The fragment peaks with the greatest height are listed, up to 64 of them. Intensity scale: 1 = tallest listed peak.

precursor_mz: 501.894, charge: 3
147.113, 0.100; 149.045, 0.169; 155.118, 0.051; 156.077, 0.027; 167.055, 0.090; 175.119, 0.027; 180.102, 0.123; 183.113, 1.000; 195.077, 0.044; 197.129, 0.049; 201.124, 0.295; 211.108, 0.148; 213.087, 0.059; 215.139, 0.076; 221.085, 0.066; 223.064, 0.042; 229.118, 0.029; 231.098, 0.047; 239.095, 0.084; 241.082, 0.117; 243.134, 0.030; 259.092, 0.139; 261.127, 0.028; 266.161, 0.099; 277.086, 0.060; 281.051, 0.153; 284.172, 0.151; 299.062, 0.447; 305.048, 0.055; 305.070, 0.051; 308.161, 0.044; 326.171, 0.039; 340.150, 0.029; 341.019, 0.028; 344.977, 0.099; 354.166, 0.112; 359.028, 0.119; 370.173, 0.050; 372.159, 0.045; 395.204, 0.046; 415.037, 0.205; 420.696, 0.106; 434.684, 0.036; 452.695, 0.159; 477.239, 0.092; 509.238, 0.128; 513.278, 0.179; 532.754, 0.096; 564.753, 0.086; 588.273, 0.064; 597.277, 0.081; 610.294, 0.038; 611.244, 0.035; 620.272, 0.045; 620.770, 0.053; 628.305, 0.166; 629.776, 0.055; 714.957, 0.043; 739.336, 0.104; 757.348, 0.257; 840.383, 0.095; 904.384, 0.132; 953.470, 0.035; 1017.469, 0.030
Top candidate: EVEELM[Oxidation]EDTQHK (confidence 99%)
Modifications: oxidation on M6; Formula: C61H98N16O26S; Calculated monoisotopic mass: 1502.6559 Da; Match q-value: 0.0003; Organism: Mus musculus
Identified fragments:
  147.113 y(1)
  201.124 a(2)
  211.108 b(2)-18
  229.118 b(2)
  266.161 y(2)-18
  284.172 y(2)
  340.150 b(3)-18
  370.173 y(6)-18^2
  395.204 y(3)-17
  420.696 y(7)-64^2
  452.695 y(7)^2
  477.239 y(8)-64^2
  509.238 y(8)^2
  513.278 y(4)
  564.753 y(9)-18^2
  610.294 y(5)-18
  628.305 y(5)
  739.336 y(6)-18
  757.348 y(6)
  840.383 y(7)-64
  904.384 y(7)
  953.470 y(8)-64
  1017.469 y(8)

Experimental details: The sample derives from Mus musculus. Sample details: material: cerebrospinal fluid. Proteins were digested with trypsin. The fragmentation method was HCD, and the measurements were made on Q Exactive HF.